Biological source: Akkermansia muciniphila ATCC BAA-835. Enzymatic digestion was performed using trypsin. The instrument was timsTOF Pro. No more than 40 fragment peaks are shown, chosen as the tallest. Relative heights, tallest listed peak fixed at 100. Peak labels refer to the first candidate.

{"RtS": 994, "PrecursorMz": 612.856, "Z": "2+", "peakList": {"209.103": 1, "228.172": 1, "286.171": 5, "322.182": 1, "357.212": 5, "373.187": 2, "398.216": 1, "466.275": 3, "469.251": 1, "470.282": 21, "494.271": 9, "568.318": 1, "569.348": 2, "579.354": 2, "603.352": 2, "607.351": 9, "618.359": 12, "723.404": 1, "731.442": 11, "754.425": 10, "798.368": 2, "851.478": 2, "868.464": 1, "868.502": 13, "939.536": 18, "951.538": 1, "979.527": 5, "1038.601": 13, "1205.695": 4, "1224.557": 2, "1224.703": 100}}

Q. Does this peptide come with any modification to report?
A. No, there is none to report.

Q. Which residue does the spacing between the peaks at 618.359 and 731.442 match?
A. A difference of 113.083 is observed; it matches leucine or isoleucine (L/I), residue mass 113.084.

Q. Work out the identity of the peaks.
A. y5 at 618.359; y6 at 731.442; y7 at 868.502; y8 at 939.536; y8^2+ at 470.282; y9 at 1038.601; y10^2+ at 569.348; b3 at 286.171; b4 at 357.212; b5 at 494.271; b6 at 607.351; b7 at 754.425; b8 at 851.478; b9 at 979.527; y2-H2O at 228.172; a5 at 466.275; a9 at 951.538; p at 1224.703; int(AH) at 209.103; int(FPQ) at 373.187; int(HIF) at 398.216; int(AHIF) at 469.251

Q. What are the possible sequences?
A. SVVAHIFPQVK
Conf.: firm, 99%

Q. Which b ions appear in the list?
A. b3, b4, b5, b6, b7, b8 and b9.

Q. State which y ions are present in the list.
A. y5, y6, y7, y8, y9 and y10.

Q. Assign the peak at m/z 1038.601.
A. The annotation at m/z 1038.601 is y9, which stands for the last 9 residues (VAHIFPQVK), charge 1+.